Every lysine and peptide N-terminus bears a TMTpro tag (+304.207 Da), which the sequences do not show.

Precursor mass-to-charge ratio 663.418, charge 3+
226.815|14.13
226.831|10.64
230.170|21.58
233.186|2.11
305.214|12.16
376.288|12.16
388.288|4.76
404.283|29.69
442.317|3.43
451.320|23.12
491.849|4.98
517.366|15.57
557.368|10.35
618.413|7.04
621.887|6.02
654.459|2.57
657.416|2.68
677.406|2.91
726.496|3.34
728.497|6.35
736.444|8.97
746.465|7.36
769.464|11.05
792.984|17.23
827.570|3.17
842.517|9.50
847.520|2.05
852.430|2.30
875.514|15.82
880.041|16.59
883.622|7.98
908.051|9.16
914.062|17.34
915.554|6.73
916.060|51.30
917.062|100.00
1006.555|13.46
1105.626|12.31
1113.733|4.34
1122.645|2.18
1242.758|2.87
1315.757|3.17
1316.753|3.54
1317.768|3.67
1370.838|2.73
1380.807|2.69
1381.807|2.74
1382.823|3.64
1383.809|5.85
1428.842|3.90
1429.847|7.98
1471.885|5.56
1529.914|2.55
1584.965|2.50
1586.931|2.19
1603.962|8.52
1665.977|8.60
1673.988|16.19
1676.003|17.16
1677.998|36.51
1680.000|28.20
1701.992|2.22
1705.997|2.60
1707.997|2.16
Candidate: VLTQEMVKK
Assignment confidence: 99%
Explained intensity: 35% | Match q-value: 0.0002
Peak labels:
226.815|14.13 (?)
226.831|10.64 (?)
230.170|21.58 (?)
233.186|2.11 (?)
305.214|12.16 (cleaved tag)
376.288|12.16 (a1+)
388.288|4.76 (?)
404.283|29.69 (b1+)
442.317|3.43 (y2++)
451.320|23.12 (y1+)
491.849|4.98 (y3++)
517.366|15.57 (b2+)
557.368|10.35 (y4++)
618.413|7.04 (b3+)
621.887|6.02 (y5++)
654.459|2.57 (?)
657.416|2.68 (p-H2O+++)
677.406|2.91 (y6-NH3++)
726.496|3.34 (?)
728.497|6.35 (?)
736.444|8.97 (y7++)
746.465|7.36 (b4+)
769.464|11.05 (b8++)
792.984|17.23 (y8++)
827.570|3.17 (?)
842.517|9.50 (?)
847.520|2.05 (a5+)
852.430|2.30 (?)
875.514|15.82 (b5+)
880.041|16.59 (?)
883.622|7.98 (y2+)
908.051|9.16 (?)
914.062|17.34 (?)
915.554|6.73 (?)
916.060|51.30 (?)
917.062|100.00 (?)
1006.555|13.46 (b6+)
1105.626|12.31 (b7+)
1113.733|4.34 (y4+)
1122.645|2.18 (?)
1242.758|2.87 (?)
1315.757|3.17 (?)
1316.753|3.54 (?)
1317.768|3.67 (?)
1370.838|2.73 (y6+)
1380.807|2.69 (?)
1381.807|2.74 (?)
1382.823|3.64 (?)
1383.809|5.85 (?)
1428.842|3.90 (?)
1429.847|7.98 (?)
1471.885|5.56 (y7+)
1529.914|2.55 (?)
1584.965|2.50 (y8+)
1586.931|2.19 (?)
1603.962|8.52 (?)
1665.977|8.60 (?)
1673.988|16.19 (?)
1676.003|17.16 (?)
1677.998|36.51 (?)
1680.000|28.20 (?)
1701.992|2.22 (?)
1705.997|2.60 (?)
1707.997|2.16 (?)

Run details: The protease here was trypsin. The peptides were measured on Orbitrap Fusion Lumos.